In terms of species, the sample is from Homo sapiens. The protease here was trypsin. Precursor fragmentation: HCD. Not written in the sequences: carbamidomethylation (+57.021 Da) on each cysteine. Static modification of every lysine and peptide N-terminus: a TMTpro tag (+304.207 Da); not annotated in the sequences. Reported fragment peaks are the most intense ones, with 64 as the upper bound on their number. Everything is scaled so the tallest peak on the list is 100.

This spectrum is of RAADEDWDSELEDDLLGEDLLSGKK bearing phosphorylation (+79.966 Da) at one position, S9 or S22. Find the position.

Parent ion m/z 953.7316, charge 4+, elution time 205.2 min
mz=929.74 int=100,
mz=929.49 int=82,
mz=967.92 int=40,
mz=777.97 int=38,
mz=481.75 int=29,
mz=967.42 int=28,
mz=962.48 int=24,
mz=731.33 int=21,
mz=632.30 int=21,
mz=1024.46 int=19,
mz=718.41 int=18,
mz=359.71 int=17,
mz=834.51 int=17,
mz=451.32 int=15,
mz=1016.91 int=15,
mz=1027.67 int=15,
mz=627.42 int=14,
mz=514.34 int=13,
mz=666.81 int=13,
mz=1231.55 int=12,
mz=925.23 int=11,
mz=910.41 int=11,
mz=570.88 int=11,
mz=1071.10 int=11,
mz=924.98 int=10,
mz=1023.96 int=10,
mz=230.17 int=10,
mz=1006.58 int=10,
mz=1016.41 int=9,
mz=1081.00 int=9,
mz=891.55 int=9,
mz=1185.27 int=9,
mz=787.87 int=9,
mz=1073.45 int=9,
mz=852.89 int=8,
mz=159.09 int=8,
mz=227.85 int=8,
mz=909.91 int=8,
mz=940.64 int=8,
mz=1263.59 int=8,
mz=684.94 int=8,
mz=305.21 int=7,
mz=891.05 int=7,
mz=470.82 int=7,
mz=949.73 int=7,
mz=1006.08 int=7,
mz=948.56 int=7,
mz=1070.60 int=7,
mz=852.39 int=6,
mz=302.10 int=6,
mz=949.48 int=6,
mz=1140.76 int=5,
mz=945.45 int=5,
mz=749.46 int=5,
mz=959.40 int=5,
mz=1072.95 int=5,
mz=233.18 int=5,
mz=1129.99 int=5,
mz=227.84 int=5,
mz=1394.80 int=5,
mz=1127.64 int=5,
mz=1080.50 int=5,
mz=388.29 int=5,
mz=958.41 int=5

The observation of y(9)++ at 777.97, y(10)++ at 834.51 and y(4) at 1027.67 is consistent with S9 and inconsistent with S22. The modified site is S9, giving RAADEDWDS(+79.97)ELEDDLLGEDLLSGKK.

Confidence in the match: 0.99
Interpreted peaks:
imm(W): 159.09
internal-GED: 302.10
tag ion: 305.21
b(4)++: 359.71
y(1): 451.32
y(3)++: 470.82
b(6)++: 481.75
y(4)++: 514.34
y(5)++: 570.88
y(6)++: 627.42
b(8)++: 632.30
b(9)-H3PO4++: 666.81
y(7)++: 684.94
b(4): 718.41
b(10)-H3PO4++: 731.33
y(8)++: 749.46
y(9)++: 777.97
b(11)-H3PO4++: 787.87
y(10)++: 834.51
b(12)-H3PO4++: 852.39
b(12)-H3PO4++ isotope: 852.89
y(11)++: 891.05
y(11)++ isotope: 891.55
b(13)-H3PO4++: 909.91
b(13)-H3PO4++ isotope: 910.41
y(3): 940.64
b(6)-NH3: 945.45
y(12)++: 948.56
parent-NH3++++: 949.48
parent-NH3++++ isotope: 949.73
b(6): 962.48
b(14)-H3PO4++: 967.42
b(14)-H3PO4++ isotope: 967.92
y(13)++: 1006.08
y(13)++ isotope: 1006.58
b(14)++: 1016.41
b(14)++ isotope: 1016.91
b(15)-H3PO4++: 1023.96
b(15)-H3PO4++ isotope: 1024.46
y(4): 1027.67
y(14)++: 1070.60
y(14)++ isotope: 1071.10
b(15)++: 1072.95
b(15)++ isotope: 1073.45
b(16)-H3PO4++: 1080.50
b(16)-H3PO4++ isotope: 1081.00
y(5): 1140.76
b(8): 1263.59